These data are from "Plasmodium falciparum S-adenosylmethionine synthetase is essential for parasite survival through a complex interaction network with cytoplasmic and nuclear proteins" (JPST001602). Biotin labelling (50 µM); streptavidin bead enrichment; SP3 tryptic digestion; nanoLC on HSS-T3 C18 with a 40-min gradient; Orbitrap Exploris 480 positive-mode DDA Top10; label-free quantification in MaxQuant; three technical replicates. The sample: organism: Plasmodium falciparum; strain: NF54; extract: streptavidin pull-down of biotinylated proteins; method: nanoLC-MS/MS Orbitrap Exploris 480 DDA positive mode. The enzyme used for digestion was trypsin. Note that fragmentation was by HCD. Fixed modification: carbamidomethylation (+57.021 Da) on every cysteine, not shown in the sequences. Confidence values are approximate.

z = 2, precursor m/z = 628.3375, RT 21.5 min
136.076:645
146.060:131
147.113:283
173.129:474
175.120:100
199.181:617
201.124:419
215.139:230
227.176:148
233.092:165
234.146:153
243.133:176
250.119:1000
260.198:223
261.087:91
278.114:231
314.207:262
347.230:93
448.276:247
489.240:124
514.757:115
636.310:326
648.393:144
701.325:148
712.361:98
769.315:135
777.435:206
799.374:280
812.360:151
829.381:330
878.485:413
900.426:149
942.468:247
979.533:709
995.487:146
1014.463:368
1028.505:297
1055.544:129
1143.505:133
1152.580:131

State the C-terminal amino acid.
Lysine, written K.

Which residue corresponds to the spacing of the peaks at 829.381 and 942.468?
Measured gap 113.087 versus residue mass 113.084: a match to leucine or isoleucine (L/I).

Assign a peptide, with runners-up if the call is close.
{"SILIQDNNNPK": "99%"}

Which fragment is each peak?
[(147.113, "y1"), (173.129, "a2"), (201.124, "b2"), (314.207, "b3"), (701.325, "y6"), (812.360, "y7-NH3"), (829.381, "y7"), (942.468, "y8"), (995.487, "b9-NH3"), (1055.544, "y9")]
Probable co-eluting peptide: IENTYFANER (2+, m/z 628.80): y1 175.120, b2 243.133, y4 489.240, y5 636.310, y6 799.374, y7 900.426, y8 1014.463, y9 1143.505